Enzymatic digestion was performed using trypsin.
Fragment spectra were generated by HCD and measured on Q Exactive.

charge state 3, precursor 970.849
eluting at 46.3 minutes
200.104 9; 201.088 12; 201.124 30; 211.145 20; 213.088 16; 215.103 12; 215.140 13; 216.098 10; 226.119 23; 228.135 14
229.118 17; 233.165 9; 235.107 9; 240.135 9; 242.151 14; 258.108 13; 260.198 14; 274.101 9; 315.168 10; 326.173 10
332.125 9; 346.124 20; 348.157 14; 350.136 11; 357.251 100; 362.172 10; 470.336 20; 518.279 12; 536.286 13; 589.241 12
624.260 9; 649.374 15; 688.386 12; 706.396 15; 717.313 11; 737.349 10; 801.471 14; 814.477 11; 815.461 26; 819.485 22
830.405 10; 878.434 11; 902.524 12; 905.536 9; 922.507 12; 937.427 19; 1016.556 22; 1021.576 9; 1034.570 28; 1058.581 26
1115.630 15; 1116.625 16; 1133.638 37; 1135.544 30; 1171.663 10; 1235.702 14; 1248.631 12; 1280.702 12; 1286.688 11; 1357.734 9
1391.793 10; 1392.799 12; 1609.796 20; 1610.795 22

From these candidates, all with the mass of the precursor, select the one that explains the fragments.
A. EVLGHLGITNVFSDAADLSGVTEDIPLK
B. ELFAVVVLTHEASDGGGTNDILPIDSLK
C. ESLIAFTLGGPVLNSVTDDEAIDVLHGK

Candidate A, EVLGHLGITNVFSDAADLSGVTEDIPLK. Matched b and y ions per candidate: 16 for A, 1 for B and 0 for C.

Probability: 99%
Ion assignments:
201.124 a2
211.145 internal IP
215.140 internal IT
216.098 internal TN
229.118 b2
235.107 internal FS
258.108 internal DAA
260.198 y2
315.168 internal TNV
326.173 internal DIP
332.125 internal FSD-H2O
346.124 internal TED
350.136 internal FSD
357.251 y3
470.336 y4
518.279 b5-H2O
536.286 b5
649.374 b6
688.386 b7-H2O
706.396 b7
801.471 b8-H2O
815.461 y7
819.485 b8
902.524 b9-H2O
1016.556 b10-H2O
1034.570 b10
1058.581 y10
1115.630 b11-H2O
1116.625 b11-NH3
1133.638 b11
1171.663 y11
1280.702 b12
1286.688 y12
1357.734 y13